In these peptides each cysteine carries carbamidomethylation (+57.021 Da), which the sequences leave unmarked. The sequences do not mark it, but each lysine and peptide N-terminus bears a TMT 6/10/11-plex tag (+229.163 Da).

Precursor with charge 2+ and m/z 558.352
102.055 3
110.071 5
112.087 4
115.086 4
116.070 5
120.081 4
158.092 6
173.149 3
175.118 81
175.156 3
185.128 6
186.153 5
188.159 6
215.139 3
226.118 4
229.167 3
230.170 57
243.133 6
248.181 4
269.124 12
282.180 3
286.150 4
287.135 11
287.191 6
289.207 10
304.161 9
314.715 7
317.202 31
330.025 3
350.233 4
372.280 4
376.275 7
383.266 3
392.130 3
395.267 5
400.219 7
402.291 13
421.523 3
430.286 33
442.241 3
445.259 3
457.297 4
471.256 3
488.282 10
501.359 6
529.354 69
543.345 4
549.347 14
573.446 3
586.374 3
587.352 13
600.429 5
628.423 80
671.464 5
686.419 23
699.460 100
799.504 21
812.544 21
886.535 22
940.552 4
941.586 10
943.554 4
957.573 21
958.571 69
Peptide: SIVVAIER 0.99
Intensity explained: 73% | Measured neutral mass: 1114.689 Da | Residues whose order the peaks leave open: none
What each peak is:
102.06,E immonium
112.09,R-NH3 immonium
158.09,y1-NH3
175.12,y1
185.13,int(AI)
215.14,int(IE-CO)
230.17,intact tag
243.13,int(IE)
286.15,y2-H2O
287.14,y2-NH3
289.21,a1
304.16,y2
317.20,b1
383.27,int(IVVA)
400.22,y3-NH3
402.29,a2
430.29,b2
471.26,y4-NH3
488.28,y4
501.36,a3
529.35,b3
549.35,prec-H2O²⁺
587.35,y5
600.43,a4
628.42,b4
671.46,a5
686.42,y6
699.46,b5
799.50,y7
812.54,b6
941.59,b7

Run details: Proteins were cut into peptides with trypsin. Instrument = Orbitrap Fusion Lumos.